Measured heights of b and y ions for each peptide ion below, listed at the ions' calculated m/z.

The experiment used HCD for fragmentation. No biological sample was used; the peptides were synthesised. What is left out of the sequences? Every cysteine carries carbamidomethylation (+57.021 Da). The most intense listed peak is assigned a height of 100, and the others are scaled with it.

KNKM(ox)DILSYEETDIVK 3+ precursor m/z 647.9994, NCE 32
[147.113,28] <y(1)>;
[246.181,24] <y(2)>;
[317.155,14] <b(5)++>;
[359.265,17] <y(3)>;
[371.240,6] <b(3)>;
[373.697,17] <b(6)++>;
[430.239,4] <b(7)++>;
[473.755,9] <b(8)++>;
[474.292,13] <y(4)>;
[498.748,8] <y(8)++>;
[518.276,10] <b(4)>;
[575.340,37] <y(5)>;
[633.302,56] <b(5)>;
[704.383,60] <y(6)>;
[746.387,79] <b(6)>;
[792.367,4] <b(13)++>;
[833.425,100] <y(7)>;
[859.471,25] <b(7)>;
[946.503,17] <b(8)>;
[996.488,50] <y(8)>;
[1083.520,93] <y(9)>;
[1196.604,22] <y(10)>

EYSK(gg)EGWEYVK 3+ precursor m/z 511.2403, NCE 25
[147.113,40] <y(1)>;
[246.181,27] <y(2)>;
[293.113,11] <b(2)>;
[311.645,4] <b(4)++>;
[362.687,20] <y(5)++>;
[391.198,7] <y(6)++>;
[409.245,43] <y(3)>;
[455.719,3] <y(7)++>;
[538.287,96] <y(4)>;
[576.788,21] <y(8)++>;
[620.304,58] <y(9)++>;
[701.836,6] <y(10)++>;
[724.366,55] <y(5)>;
[751.326,3] <b(5)>;
[781.388,100] <y(6)>;
[910.430,36] <y(7)>;
[994.427,2] <b(7)>

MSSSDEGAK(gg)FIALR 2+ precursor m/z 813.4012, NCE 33
[175.119,32] <y(1)>;
[219.080,17] <b(2)>;
[288.203,16] <y(2)>;
[306.112,3] <b(3)>;
[359.240,50] <y(3)>;
[472.324,24] <y(4)>;
[508.171,6] <b(5)>;
[559.819,4] <y(9)++>;
[617.333,5] <y(10)++>;
[619.393,52] <y(5)>;
[660.849,4] <y(11)++>;
[704.365,7] <y(12)++>;
[747.881,7] <y(13)++>;
[861.531,44] <y(6)>;
[932.568,33] <y(7)>;
[989.589,100] <y(8)>;
[1007.410,4] <b(9)>;
[1118.632,43] <y(9)>;
[1233.659,36] <y(10)>;
[1320.691,27] <y(11)>;
[1407.723,20] <y(12)>;
[1494.755,12] <y(13)>

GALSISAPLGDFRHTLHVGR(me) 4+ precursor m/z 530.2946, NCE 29
[129.066,4] <b(2)>;
[241.645,2] <y(4)++>;
[242.150,10] <b(3)>;
[329.182,9] <b(4)>;
[345.224,2] <y(3)>;
[379.553,3] <y(9)+++>;
[474.597,1] <y(12)+++>;
[474.921,2] <b(14)+++>;
[482.283,4] <y(4)>;
[506.948,100] <y(13)+++>;
[530.627,26] <y(14)+++>;
[559.638,19] <y(15)+++>;
[568.825,17] <y(9)++>;
[595.367,1] <y(5)>;
[597.332,9] <y(16)+++>;
[626.339,10] <y(10)++>;
[654.850,25] <y(11)++>;
[711.392,17] <y(12)++>;
[759.918,69] <y(13)++>;
[795.437,12] <y(14)++>;
[838.953,55] <y(15)++>

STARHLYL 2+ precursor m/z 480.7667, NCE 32
[132.102,5] <y(1)>;
[189.087,4] <b(2)>;
[277.146,19] <b(5)++>;
[295.165,25] <y(2)>;
[333.688,31] <b(6)++>;
[415.219,10] <b(7)++>;
[416.225,21] <b(4)>;
[437.251,1] <y(7)++>;
[553.284,100] <b(5)>;
[666.368,64] <b(6)>;
[701.409,4] <y(5)>;
[772.446,17] <y(6)>;
[829.432,7] <b(7)>;
[873.494,2] <y(7)>

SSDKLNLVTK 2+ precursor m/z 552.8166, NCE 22
[147.113,74] <y(1)>;
[175.071,8] <b(2)>;
[248.160,100] <y(2)>;
[290.098,13] <b(3)>;
[347.229,19] <y(3)>;
[408.271,28] <y(7)++>;
[418.193,17] <b(4)>;
[460.313,11] <y(4)>;
[465.785,61] <y(8)++>;
[479.764,12] <b(9)++>;
[509.301,28] <y(9)++>;
[531.277,41] <b(5)>;
[574.356,51] <y(5)>;
[645.320,13] <b(6)>;
[687.440,74] <y(6)>;
[758.404,39] <b(7)>;
[815.535,23] <y(7)>;
[857.473,76] <b(8)>;
[930.562,18] <y(8)>;
[958.520,40] <b(9)>

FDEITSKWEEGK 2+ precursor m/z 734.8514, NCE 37
[147.113,10] <y(1)>;
[204.134,29] <y(2)>;
[263.103,100] <b(2)>;
[333.177,17] <y(3)>;
[392.145,57] <b(3)>;
[432.217,1] <y(7)++>;
[462.219,18] <y(4)>;
[482.740,5] <y(8)++>;
[505.229,3] <b(4)>;
[539.282,3] <y(9)++>;
[603.804,2] <y(10)++>;
[606.277,2] <b(5)>;
[648.299,35] <y(5)>;
[661.317,3] <y(11)++>;
[776.394,11] <y(6)>;
[863.426,19] <y(7)>;
[964.473,35] <y(8)>;
[1007.483,2] <b(8)>;
[1077.557,8] <y(9)>;
[1136.526,1] <b(9)>;
[1206.600,3] <y(10)>;
[1321.627,2] <y(11)>

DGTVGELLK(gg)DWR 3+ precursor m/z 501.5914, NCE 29
[173.056,14] <b(2)>;
[175.119,14] <y(1)>;
[274.103,23] <b(3)>;
[359.685,16] <y(4)++>;
[361.198,100] <y(2)>;
[416.227,26] <y(5)++>;
[472.769,21] <y(6)++>;
[476.225,54] <y(3)>;
[537.291,9] <y(7)++>;
[559.236,3] <b(6)>;
[565.801,32] <y(8)++>;
[615.336,17] <y(9)++>;
[665.859,5] <y(10)++>;
[718.363,79] <y(4)>;
[831.447,44] <y(5)>;
[944.531,22] <y(6)>;
[1073.574,3] <y(7)>;
[1130.595,16] <y(8)>

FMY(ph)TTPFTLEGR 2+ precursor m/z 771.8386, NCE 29
[175.119,4] <y(1)>;
[232.140,10] <y(2)>;
[279.116,14] <b(2)>;
[361.183,7] <y(3)>;
[410.222,2] <y(7)++>;
[474.267,8] <y(4)>;
[522.146,27] <b(3)>;
[575.315,9] <y(5)>;
[623.194,9] <b(4)>;
[698.304,8] <y(11)++>;
[722.383,5] <y(6)>;
[724.241,5] <b(5)>;
[819.436,100] <y(7)>;
[920.484,22] <y(8)>;
[1021.531,29] <y(9)>;
[1264.561,43] <y(10)>;
[1395.601,1] <y(11)>

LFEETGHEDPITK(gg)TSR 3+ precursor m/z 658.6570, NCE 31
[175.119,8] <y(1)>;
[261.160,32] <b(2)>;
[262.151,6] <y(2)>;
[303.172,4] <y(4)++>;
[353.696,7] <y(5)++>;
[363.199,10] <y(3)>;
[390.202,6] <b(3)>;
[458.764,24] <y(7)++>;
[605.337,13] <y(4)>;
[649.328,27] <y(10)++>;
[677.839,19] <y(11)++>;
[706.384,57] <y(5)>;
[728.363,19] <y(12)++>;
[792.884,32] <y(13)++>;
[857.406,100] <y(14)++>;
[916.521,46] <y(7)>;
[930.940,78] <y(15)++>;
[1031.548,16] <y(8)>;
[1058.443,19] <b(9)>;
[1160.591,16] <y(9)>

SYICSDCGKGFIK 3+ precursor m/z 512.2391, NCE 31
[147.113,27] <y(1)>;
[251.103,32] <b(2)>;
[260.197,6] <y(2)>;
[364.187,3] <b(3)>;
[405.221,5] <y(7)++>;
[462.734,2] <y(8)++>;
[464.287,8] <y(4)>;
[506.250,37] <y(9)++>;
[586.265,100] <y(10)++>;
[642.807,57] <y(11)++>;
[649.403,7] <y(6)>;
[694.802,8] <b(12)++>;
[724.339,2] <y(12)++>;
[809.434,9] <y(7)>;
[924.461,8] <y(8)>;
[1011.493,24] <y(9)>;
[1171.523,5] <y(10)>

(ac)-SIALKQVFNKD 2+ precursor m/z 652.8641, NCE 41
[243.134,52] <b(2)>;
[262.140,29] <y(2)>;
[314.171,100] <b(3)>;
[376.183,11] <y(3)>;
[427.255,17] <b(4)>;
[439.740,1] <y(7)++>;
[523.251,8] <y(4)>;
[622.320,5] <y(5)>;
[683.409,11] <b(6)>;
[750.378,2] <y(6)>;
[782.477,5] <b(7)>;
[878.473,5] <y(7)>;
[929.545,2] <b(8)>;
[991.557,3] <y(8)>;
[1062.594,3] <y(9)>